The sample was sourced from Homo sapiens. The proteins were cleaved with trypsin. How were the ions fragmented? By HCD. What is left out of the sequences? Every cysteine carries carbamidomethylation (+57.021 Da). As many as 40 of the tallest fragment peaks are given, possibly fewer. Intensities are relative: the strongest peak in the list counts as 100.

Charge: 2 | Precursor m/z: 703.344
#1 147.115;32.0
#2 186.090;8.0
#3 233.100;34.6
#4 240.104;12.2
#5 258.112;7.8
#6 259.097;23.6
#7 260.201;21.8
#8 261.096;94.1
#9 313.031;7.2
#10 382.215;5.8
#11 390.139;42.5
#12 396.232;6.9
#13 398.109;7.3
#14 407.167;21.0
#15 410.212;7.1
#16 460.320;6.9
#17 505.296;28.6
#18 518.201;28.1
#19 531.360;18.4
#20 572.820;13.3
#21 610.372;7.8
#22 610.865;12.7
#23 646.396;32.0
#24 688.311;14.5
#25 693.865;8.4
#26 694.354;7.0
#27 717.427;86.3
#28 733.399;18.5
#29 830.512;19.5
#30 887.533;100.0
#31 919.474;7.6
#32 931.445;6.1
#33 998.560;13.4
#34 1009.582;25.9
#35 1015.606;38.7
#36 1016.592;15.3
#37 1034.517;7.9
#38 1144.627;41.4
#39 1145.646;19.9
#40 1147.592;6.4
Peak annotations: {"147.115": "y1", "186.090": "int(QG)", "233.100": "a2", "240.104": "int(EQ-H2O)", "258.112": "int(EQ)", "259.097": "int(EE)", "260.201": "y2", "261.096": "b2", "390.139": "b3", "460.320": "y4", "518.201": "b4", "531.360": "y5", "572.820": "y11++", "688.311": "b6", "693.865": "precursor-H2O++", "694.354": "precursor-NH3++", "717.427": "y7", "830.512": "y8", "887.533": "y9", "998.560": "y10-NH3", "1015.606": "y10", "1144.627": "y11"}
First choice: MEEQGLADASLLK isolated at M+1 - 90%
Calculated monoisotopic mass: 1403.6966 Da
Cleavages seen: 9 of 12
Source protein: Ataxin-10 (ATXN10, Q9UBB4)
Organism: Homo sapiens
Observed mass: 1404.673 Da (M+1 peak)
Order not fixed by the main ion series: M1-E2, A7-D8, S10-L11